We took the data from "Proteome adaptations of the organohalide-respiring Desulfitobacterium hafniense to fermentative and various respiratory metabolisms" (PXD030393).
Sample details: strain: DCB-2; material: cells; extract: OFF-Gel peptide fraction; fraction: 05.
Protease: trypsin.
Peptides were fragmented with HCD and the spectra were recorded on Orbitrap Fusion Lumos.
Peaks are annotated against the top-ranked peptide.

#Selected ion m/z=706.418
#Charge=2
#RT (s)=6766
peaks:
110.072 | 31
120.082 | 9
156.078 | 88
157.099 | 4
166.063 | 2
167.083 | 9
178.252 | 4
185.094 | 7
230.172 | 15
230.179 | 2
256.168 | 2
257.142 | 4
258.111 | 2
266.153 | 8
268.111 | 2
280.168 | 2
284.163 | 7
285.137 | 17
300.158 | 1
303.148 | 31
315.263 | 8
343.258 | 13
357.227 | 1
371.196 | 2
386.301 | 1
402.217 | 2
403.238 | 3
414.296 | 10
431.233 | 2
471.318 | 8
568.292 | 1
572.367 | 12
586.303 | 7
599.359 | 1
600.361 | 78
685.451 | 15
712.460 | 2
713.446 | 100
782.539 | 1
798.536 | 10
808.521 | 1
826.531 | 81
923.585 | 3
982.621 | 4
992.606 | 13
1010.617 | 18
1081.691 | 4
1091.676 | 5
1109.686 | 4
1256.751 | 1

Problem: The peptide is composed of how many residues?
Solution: Peptide length = 11 residues.

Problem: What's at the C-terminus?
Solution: Histidine, H.

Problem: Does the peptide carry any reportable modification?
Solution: Yes - a TMT 6/10/11-plex tag on the N-terminus.

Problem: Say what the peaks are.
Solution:
- 156.08: y1 +H
- 303.15: y2 +F
- 402.22: y3 +V
- 586.30: y5 +PS
- 343.26: b1 +(+229.16)-I
- 414.30: b2 +A
- 471.32: b3 +G
- 600.36: b4 +E
- 713.45: b5 +L
- 826.53: b6 +L
- 923.59: b7 +P
- 1010.62: b8 +S
- 1109.69: b9 +V
- 1256.75: b10 +F
- 285.14: y2-H2O
- 568.29: y5-H2O
- 808.52: b6-H2O
- 992.61: b8-H2O
- 1091.68: b9-H2O
- 315.26: a1
- 386.30: a2
- 572.37: a4
- 685.45: a5
- 798.54: a6
- 982.62: a8
- 1081.69: a9
- 157.10: internal PS-CO
- 167.08: internal PS-H2O
- 185.09: internal PS
- 258.11: internal AGE
- 266.15: internal PSV-H2O
- 284.16: internal PSV
- 300.16: internal GEL
- 371.20: internal AGEL
- 431.23: internal PSVF
- 110.07: immonium H
- 120.08: immonium F
- 230.17: tag ion

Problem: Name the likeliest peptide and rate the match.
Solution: (+229.16)-IAGELLPSVFH (confidence 99%)

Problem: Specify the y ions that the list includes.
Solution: y1, y2, y3 and y5.

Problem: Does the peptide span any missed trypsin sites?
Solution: None.

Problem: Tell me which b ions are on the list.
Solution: b1, b2, b3, b4, b5, b6, b7, b8, b9 and b10.

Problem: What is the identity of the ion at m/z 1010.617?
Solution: m/z 1010.617 is assigned as b8, that is, the first 8 residues (IAGELLPS), charge 1+.